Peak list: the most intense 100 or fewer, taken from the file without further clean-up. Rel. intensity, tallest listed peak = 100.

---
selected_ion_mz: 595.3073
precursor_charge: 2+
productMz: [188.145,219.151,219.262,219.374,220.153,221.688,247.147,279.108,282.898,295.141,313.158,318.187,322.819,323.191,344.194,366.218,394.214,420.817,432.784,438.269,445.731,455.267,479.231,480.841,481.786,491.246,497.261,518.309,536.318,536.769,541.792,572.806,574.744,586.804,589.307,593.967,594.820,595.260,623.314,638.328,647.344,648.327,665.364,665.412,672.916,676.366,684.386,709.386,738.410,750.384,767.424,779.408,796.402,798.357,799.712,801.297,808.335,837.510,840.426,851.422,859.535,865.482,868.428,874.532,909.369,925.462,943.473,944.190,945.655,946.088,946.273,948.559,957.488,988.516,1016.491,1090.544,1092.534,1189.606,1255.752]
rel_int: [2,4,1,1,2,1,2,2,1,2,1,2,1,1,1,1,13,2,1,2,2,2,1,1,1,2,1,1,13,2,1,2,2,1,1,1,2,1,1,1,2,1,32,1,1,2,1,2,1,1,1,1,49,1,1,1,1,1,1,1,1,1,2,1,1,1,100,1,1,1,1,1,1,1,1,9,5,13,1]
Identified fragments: a2 219.151, b2 247.147, a3 366.218, b3 394.214, y3-18 518.309, y3 536.318, y7-18^2 536.769, y4 665.364, y5 796.402, b6 868.428, y6-18 925.462, y6 943.473, y7 1090.544, precursor 1189.606
Peptide call: VFFMEK[hydroxyisobutyryl]FR
Estimated confidence: highly likely
Modifications: hydroxyisobutyrylation on K6
Theoretical neutral mass: 1188.6002 Da
Matched intensity: 76%
Cleavages seen: 6 of 7
Protein match: Lysosomal dipeptide transporter MFSD1 (Mfsd1, Q9DC37)
Location: 288-295
Observed mass: 1188.600 Da
Order taken from the database: F7-R8

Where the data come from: Sampled organism(s): Mus musculus. Experimental condition: material: kidney. Cleaved with trypsin. These spectra were measured on timsTOF Pro. Note that fragments of known charge are reported as if singly charged.